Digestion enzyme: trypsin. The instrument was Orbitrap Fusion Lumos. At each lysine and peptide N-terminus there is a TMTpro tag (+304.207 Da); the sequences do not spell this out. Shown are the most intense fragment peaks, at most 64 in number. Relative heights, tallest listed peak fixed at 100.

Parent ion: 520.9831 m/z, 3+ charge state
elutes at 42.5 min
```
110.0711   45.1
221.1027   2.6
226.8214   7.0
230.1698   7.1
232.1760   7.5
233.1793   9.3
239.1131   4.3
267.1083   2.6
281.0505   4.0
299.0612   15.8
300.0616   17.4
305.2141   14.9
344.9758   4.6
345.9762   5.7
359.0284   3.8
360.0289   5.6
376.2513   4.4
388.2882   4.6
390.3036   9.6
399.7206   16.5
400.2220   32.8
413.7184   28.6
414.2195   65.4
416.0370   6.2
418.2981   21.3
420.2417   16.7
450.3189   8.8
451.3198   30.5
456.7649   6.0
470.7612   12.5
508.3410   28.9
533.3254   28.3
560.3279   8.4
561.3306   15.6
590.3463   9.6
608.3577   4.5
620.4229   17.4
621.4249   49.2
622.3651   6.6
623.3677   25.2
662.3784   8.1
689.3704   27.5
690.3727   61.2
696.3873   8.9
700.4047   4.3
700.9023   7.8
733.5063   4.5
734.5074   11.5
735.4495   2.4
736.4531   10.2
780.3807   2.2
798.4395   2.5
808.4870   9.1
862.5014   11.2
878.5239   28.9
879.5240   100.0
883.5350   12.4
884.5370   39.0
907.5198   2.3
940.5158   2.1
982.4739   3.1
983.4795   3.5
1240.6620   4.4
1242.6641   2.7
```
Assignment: AGQEHLVAK
Probability: 99%
Runners-up: none
Modified residues: only the fixed ones
Theoretical neutral mass: 1559.9281 Da
Matched intensity: 33%
Cleavages seen: 6 of 8
Assigned peaks:
y1	451.3198
y3	621.4249
y4	734.5074
b1	376.2513
b3	561.3306
b4	690.3727
b5(2+)	414.2195
b6	940.5158
b6(2+)	470.7612
a4	662.3784
immonium H	110.0711
whole tag	305.2141